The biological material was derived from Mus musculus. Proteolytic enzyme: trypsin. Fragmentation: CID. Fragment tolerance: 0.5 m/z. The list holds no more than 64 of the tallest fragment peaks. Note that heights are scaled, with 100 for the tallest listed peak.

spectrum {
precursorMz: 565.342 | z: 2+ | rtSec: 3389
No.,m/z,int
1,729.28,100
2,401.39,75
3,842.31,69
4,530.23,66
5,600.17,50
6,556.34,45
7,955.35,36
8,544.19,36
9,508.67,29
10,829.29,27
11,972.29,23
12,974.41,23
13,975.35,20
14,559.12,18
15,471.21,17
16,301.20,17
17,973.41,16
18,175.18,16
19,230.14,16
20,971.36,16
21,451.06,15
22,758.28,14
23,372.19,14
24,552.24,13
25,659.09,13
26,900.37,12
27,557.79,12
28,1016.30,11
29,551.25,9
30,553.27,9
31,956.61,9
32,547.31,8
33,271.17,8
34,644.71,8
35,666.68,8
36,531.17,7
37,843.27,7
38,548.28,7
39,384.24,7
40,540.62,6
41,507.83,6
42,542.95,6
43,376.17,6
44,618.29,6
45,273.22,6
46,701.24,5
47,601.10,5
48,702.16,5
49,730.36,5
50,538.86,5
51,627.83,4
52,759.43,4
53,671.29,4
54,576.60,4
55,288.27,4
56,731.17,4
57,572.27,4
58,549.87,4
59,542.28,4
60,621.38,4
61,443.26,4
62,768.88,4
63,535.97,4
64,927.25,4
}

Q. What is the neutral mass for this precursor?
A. Multiplying (m/z − 1.00728) by 2 gives a neutral mass of 1128.669 Da.

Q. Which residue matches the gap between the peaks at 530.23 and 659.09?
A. Subtraction gives 128.86, which matches the residue mass of glutamate (E) (129.04).

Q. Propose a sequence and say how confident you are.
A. (+229.16)-AAVEELLR, 0.99

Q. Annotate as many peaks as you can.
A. 729.28 b5; 401.39 y3; 842.31 b6; 530.23 y4; 600.17 b4; 556.34 p-H2O^2; 955.35 b7; 829.29 y7; 471.21 b3; 301.20 b1; 175.18 y1; 758.28 y6; 372.19 b2; 659.09 y5; 271.17 y2-NH3; 531.17 y4+i; 843.27 b6+i; 384.24 y3-NH3; 273.22 a1; 601.10 b4+i; 730.36 b5+i; 759.43 y6+i; 288.27 y2; 572.27 a4; 443.26 a3

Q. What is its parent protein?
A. Tubulin-specific chaperone C (Tbcc, Q8VCN9), residues 68 to 75.